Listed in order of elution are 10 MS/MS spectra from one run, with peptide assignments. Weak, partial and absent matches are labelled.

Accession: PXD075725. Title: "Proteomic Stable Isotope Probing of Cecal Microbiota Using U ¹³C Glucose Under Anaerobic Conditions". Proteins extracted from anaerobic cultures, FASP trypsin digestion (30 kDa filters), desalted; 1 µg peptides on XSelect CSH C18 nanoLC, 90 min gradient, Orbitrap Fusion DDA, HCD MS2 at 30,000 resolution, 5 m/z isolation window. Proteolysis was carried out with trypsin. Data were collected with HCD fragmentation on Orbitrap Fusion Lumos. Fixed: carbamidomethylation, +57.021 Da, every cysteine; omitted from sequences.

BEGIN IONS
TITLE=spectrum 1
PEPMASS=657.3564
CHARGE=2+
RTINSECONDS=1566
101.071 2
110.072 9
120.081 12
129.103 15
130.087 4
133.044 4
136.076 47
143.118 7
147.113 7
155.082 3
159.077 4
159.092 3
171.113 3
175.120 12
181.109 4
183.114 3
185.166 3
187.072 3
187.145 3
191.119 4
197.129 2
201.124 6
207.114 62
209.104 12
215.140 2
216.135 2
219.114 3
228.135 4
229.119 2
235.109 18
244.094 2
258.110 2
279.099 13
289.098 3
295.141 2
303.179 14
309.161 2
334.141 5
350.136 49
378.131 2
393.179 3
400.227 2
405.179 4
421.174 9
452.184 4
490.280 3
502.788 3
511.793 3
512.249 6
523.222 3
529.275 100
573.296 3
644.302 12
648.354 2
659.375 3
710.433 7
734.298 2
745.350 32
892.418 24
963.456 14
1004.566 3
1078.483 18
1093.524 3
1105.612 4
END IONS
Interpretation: HATTGDGILTSLK, probability 90%
Elemental formula: C56H96N16O20
Calculated mass: 1312.6987 Da
Fragment assignments:
y1	147.11
y10	1004.57
y10++	502.79
y11	1105.61
b2	209.10
y1-H2O	129.10
y1-NH3	130.09
a2	181.11
p-H2O++	648.35
imm. H	110.07
Probable second peptide in the scan: AYDAFTDPEQR/2 at m/z 656.79, with y1 175.12, b2 235.11, y2 303.18, b3 350.14, b4 421.17, y4 529.28, y5 644.30, y6 745.35, y7 892.42, y8 963.46, y9 1078.48

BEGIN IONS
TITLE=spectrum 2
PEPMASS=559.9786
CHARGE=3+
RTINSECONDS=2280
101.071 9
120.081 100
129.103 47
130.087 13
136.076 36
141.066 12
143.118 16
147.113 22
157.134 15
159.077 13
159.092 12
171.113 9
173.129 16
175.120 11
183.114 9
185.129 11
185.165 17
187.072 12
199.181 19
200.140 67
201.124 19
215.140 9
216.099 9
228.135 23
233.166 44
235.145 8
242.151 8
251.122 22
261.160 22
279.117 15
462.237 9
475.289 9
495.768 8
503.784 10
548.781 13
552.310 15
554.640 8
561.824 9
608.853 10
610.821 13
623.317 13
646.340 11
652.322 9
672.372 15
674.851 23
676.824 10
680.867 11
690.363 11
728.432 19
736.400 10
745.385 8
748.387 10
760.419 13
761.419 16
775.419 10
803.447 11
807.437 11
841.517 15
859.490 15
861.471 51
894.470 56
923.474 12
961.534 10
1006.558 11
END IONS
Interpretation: KFGEPIFGEDKVLAK, probability 90%
Elemental formula: C79H124N18O22
Calculated mass: 1676.9138 Da
Fragment assignments:
y1	147.11
y8	859.49
y9	1006.56
y9++	503.78
y11++	608.85
y14++	775.42
b4	462.24
b6	672.37
y1-H2O	129.10
y1-NH3	130.09
y2-H2O	200.14
y2-NH3	201.12
imm. F	120.08

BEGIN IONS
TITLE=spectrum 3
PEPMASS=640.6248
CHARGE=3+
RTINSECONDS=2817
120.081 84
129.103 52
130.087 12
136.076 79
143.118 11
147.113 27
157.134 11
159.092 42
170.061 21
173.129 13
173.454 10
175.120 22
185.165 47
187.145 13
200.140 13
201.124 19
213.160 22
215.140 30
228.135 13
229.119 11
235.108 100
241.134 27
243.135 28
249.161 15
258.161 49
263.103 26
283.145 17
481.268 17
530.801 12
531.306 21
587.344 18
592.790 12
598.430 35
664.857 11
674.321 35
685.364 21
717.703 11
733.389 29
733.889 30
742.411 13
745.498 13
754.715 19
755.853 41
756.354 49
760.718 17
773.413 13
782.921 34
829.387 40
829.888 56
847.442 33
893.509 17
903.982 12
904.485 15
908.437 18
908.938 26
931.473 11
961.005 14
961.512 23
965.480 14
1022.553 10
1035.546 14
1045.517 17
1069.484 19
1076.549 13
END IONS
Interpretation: DFFYYDAEHSKSPWK, probability 90%
Elemental formula: C92H118N20O26
Calculated mass: 1918.8526 Da
Fragment assignments:
y1	147.11
y10++	592.79
y11++	674.32
y12++	755.85
y13++	829.39
b2	263.10
y1-H2O	129.10
y1-NH3	130.09
a2	235.11
imm. F	120.08
imm. Y	136.08
imm. W	159.09
y12++ isotope	756.35
y13++ isotope	829.89

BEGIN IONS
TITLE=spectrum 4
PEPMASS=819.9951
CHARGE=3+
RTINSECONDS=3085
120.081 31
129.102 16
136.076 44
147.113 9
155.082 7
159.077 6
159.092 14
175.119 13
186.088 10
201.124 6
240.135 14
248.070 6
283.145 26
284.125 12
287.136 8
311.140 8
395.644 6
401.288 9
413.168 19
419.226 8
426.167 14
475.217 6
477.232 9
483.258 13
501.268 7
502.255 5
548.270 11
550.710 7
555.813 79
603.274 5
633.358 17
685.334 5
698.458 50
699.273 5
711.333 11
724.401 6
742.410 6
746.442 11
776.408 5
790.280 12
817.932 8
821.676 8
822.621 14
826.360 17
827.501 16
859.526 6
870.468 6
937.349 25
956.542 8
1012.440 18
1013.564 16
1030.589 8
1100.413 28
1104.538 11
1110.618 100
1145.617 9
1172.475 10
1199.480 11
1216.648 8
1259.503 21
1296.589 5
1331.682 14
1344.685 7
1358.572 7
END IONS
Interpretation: RDDENCFYVSCWDYAGSDAK, probability 99%
Elemental formula: C104H144N28O38S2
Calculated mass: 2456.9638 Da
Fragment assignments:
y1	147.11
y5	477.23
y6	548.27
y7	711.33
y8	826.36
y9	1012.44
y10	1172.48
y11	1259.50
y12	1358.57
b6	790.28
b6++	395.64
b7	937.35
b8	1100.41
b8++	550.71
b9	1199.48
y1-H2O	129.10
y2-NH3	201.12
imm. F	120.08
imm. Y	136.08
imm. W	159.09

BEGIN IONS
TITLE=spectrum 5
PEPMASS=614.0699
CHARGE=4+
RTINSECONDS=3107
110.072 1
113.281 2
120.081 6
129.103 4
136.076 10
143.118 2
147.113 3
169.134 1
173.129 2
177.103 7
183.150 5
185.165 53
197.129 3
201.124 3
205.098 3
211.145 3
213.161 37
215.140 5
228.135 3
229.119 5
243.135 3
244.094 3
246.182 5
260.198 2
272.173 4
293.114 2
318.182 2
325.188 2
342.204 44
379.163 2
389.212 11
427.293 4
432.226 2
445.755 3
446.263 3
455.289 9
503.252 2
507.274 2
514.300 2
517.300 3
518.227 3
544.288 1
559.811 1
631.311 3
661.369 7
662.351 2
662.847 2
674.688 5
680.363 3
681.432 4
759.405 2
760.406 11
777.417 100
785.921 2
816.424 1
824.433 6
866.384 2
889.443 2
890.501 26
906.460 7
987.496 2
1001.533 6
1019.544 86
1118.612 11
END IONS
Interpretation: GFINPIYEPVYDEKGEIKDVK, probability 90%
Elemental formula: C114H173N25O35
Calculated mass: 2452.2526 Da
Fragment assignments:
y1	147.11
y2	246.18
y11++	662.35
y13++	760.41
y13+++	507.27
y15++	906.46
y17+++	674.69
b2	205.10
b3	318.18
b4	432.23
y1-H2O	129.10
y9-H2O++	514.30
a2	177.10
imm. F	120.08
imm. Y	136.08
y11++ isotope	662.85

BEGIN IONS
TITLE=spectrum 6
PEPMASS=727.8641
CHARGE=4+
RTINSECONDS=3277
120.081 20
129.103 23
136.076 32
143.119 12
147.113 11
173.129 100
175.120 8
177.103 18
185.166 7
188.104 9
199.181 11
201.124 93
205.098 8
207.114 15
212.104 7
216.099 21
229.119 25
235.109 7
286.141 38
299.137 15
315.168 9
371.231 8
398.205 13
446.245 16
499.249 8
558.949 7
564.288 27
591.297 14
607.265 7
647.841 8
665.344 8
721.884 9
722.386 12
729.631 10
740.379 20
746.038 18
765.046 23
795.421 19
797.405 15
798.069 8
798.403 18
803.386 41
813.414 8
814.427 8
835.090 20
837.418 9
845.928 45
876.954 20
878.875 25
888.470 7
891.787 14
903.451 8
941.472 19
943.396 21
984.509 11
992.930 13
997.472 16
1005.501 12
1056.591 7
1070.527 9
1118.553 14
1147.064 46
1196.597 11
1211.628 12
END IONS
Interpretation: TVNTTVGPEQEYFLIDKEYYSQRK, probability 99%
Elemental formula: C131H198N32O43
Calculated mass: 2907.4291 Da
Fragment assignments:
y1	147.11
y10++	665.34
y11++	721.88
y12++	795.42
y13++	876.95
y14++	941.47
y15++	1005.50
y17++	1118.55
y17+++	746.04
y18++	1147.06
y18+++	765.05
y19++	1196.60
y19+++	798.07
y22+++	903.45
b2	201.12
b3	315.17
y1-H2O	129.10
b4-H2O	398.21
b5-H2O	499.25
a2	173.13
int(NT-CO)	188.10
int(NT)	216.10
int(ID)	229.12
imm. F	120.08
imm. Y	136.08
y11++ isotope	722.39
y19+++ isotope	798.40

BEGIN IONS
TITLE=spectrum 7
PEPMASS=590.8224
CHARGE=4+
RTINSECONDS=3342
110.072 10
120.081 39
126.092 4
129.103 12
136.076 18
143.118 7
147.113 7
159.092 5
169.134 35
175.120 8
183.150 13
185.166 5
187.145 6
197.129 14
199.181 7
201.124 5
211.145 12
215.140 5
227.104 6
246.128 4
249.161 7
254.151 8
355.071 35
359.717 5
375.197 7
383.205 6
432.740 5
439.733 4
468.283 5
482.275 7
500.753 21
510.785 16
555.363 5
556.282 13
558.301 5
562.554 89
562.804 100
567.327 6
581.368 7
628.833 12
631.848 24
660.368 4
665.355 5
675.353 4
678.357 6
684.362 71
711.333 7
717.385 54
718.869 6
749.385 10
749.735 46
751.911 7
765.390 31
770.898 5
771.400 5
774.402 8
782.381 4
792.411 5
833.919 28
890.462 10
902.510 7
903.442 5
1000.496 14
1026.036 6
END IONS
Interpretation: IPVGTLIHCIELRPGQGAAMAR, probability 90%
Elemental formula: C102H174N32O28S2
Calculated mass: 2359.2617 Da
Fragment assignments:
y1	175.12
y12++	628.83
y14++	765.39
y15++	833.92
y15+++	556.28
y16++	890.46
y18+++	665.36
y19++	1026.04
y19+++	684.36
y20+++	717.39
y21+++	749.74
y21++++	562.55
b2	211.15
b5	468.28
b6	581.37
a2	183.15
int(PVG)	254.15
imm. H	110.07
y21++++ isotope	562.80

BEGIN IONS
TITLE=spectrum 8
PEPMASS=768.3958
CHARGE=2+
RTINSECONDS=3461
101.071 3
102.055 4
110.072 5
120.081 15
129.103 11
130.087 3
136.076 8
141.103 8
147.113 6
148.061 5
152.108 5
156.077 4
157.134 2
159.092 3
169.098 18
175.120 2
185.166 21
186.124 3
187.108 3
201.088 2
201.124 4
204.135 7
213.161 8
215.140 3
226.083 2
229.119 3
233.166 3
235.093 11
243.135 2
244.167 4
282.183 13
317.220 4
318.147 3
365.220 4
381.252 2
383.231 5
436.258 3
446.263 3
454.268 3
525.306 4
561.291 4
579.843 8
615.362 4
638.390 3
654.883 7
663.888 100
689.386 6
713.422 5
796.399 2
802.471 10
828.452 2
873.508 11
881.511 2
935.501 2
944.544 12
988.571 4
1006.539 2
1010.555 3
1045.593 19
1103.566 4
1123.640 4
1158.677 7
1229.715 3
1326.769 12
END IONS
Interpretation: EVVKEIEFEVVSE, probability 90%
Elemental formula: C69H110N14O25
Calculated mass: 1534.7767 Da
Fragment assignments:
y1	148.06
y2	235.09
b2	229.12
b9	1103.57
a1	102.06
a2	201.12
imm. F	120.08

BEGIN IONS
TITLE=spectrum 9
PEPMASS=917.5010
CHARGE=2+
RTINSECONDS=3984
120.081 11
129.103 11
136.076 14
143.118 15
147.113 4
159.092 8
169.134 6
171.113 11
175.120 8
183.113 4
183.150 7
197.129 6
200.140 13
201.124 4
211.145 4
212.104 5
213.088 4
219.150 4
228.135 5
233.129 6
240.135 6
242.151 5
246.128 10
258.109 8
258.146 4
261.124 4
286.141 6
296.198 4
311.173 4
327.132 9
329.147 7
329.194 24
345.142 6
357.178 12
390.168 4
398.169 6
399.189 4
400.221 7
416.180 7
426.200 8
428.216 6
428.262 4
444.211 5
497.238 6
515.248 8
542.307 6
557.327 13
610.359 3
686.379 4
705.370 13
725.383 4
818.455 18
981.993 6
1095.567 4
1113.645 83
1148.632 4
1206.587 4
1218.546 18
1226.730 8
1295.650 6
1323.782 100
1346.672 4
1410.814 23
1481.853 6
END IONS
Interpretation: no confident match

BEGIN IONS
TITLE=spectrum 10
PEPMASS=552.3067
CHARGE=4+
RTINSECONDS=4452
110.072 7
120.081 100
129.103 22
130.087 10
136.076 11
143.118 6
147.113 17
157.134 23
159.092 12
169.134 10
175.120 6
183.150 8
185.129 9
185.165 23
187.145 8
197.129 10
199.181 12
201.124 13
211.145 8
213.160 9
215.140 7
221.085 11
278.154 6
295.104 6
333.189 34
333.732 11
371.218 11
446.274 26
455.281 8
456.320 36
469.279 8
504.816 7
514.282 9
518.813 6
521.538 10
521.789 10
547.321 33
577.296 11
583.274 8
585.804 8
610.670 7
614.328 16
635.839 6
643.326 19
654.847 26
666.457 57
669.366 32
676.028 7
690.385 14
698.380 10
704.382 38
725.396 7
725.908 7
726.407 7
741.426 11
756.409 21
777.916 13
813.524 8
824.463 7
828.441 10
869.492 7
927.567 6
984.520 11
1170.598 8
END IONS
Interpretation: IVDRKEPVVWDILEHVMK, probability 99%
Elemental formula: C101H164N26O27S
Calculated mass: 2205.1980 Da
Fragment assignments:
y1	147.11
y2	278.15
y4	514.28
y5	643.33
y6	756.41
y7	869.49
y8	984.52
y9	1170.60
y9++	585.80
y17+++	698.38
b2	213.16
b6	741.43
b6++	371.22
b8++	469.28
b9++	518.81
b11++	669.37
b12++	725.91
b15+++	610.67
y1-H2O	129.10
y1-NH3	130.09
y9-NH3++	577.30
a2	185.17
imm. H	110.07
imm. W	159.09
b12++ isotope	726.41